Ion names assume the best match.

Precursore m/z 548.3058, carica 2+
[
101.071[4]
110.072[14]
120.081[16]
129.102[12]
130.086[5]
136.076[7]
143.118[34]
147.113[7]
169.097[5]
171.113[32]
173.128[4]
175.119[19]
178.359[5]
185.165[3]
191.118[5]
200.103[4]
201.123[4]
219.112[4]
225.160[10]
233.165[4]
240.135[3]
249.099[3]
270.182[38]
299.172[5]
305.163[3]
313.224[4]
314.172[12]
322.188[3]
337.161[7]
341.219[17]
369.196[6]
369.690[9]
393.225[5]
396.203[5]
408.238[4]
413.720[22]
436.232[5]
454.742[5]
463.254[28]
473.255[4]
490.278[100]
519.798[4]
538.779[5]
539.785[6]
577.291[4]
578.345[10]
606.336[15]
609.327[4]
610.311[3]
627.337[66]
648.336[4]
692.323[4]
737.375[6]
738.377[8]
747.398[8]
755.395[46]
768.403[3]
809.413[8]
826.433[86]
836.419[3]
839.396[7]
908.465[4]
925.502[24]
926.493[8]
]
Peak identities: 101.071: immonium Q | 110.072: immonium H | 120.081: immonium F | 143.118: a2 | 169.097: internal PA | 171.113: b2 | 175.119: y1 | 191.118: internal AF-28 | 200.103: internal AQ | 219.112: internal AF | 270.182: b3 | 299.172: internal VAQ | 305.163: y2-17 | 313.224: a4 | 314.172: y5^2+ | 322.188: y2 | 337.161: internal AQH | 341.219: b4 | 369.690: y6-17^2+ | 393.225: y3 | 413.720: y7^2+ | 436.232: internal VAQH | 454.742: y8-17^2+ | 463.254: y8^2+ | 473.255: y4-17 | 490.278: y4 | 519.798: y9^2+ | 578.345: a6 | 606.336: b6 | 610.311: y5-17 | 627.337: y5 | 755.395: y6 | 809.413: y7-17 | 826.433: y7 | 925.502: y8
Candidate sequences: {"GLVAQHPAFR": "confident, 99%"}
Formula: C50H78N16O12; Calculated monoisotopic mass: 1094.5985 Da; Bond coverage: 9 of 9; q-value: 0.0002; Protein's organism: Vibrio cholerae; Measured neutral mass: 1094.597 Da

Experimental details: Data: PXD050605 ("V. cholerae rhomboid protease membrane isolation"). Organism(s): Vibrio cholerae O1 biovar El Tor str. N16961. Protease: trypsin. MS used: Orbitrap Fusion Lumos.